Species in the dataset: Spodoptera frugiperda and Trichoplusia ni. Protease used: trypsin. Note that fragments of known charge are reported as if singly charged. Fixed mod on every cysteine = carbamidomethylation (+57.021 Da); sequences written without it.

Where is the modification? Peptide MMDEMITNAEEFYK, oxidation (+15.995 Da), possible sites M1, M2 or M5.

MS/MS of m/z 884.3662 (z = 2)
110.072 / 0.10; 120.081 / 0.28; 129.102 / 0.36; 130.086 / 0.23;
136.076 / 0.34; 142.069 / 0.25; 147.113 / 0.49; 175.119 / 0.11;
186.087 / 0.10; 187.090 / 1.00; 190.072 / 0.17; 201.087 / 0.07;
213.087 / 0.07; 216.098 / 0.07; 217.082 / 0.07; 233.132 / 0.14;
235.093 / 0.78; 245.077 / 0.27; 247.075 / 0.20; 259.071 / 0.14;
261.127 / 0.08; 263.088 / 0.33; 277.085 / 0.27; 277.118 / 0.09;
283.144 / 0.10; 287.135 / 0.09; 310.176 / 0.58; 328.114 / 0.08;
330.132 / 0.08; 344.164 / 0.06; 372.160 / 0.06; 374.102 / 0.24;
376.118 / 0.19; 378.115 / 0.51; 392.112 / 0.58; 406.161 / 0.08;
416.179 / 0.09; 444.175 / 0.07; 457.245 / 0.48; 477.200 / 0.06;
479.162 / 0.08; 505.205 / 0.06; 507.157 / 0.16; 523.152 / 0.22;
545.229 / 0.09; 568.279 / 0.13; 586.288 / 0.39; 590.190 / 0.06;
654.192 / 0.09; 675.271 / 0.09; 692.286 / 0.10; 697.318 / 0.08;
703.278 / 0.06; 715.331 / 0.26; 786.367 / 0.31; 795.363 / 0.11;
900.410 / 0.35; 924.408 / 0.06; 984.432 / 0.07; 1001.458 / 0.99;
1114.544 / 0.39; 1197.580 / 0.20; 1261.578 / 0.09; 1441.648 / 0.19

What is seen for b2 at 263.088, b3 at 378.115 and b4 at 507.157 fits M5 and does not fit M2. There is a fit between b2 at 263.088, b3 at 378.115 and b4 at 507.157 and M5, and none between b2 at 263.088, b3 at 378.115 and b4 at 507.157 and M1. M5 bears the modification, and the peptide is MMDEM(+15.99)ITNAEEFYK.

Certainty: 0.99
Marked peaks:
y8: 1001.458
a2: 235.093
y2: 310.176
int(DEM(+15.99)): 392.112
b3: 378.115
y1: 147.113
y3: 457.245
y4: 586.288
y9: 1114.544
y1-18: 129.102
y7: 900.410
Imm-Y: 136.076
b2: 263.088
y6: 786.367
Imm-F: 120.081
int(EM(+15.99)): 277.085
b2-18: 245.077
y5: 715.331
int(DEM(+15.99)-18): 374.102
y1-17: 130.086
int(MDEM(+15.99)): 523.152
int(MD): 247.075
y10-64: 1197.580
int(MDE): 376.118
y12-64: 1441.648
b4: 507.157
int(M(+15.99)I-28): 233.132
y4-18: 568.279
int(NA): 186.087
int(TNAE): 416.179
int(TNA): 287.135
int(EF): 277.118
y10: 1261.578
b5: 654.192
int(EEF): 406.161
int(AEE): 330.132
a4: 479.162
y5-18: 697.318
int(M(+15.99)I): 261.127
y8-17: 984.432
int(NAEE): 444.175
int(TN): 216.098
int(AE): 201.087
b6-64: 703.278
int(AEEF): 477.200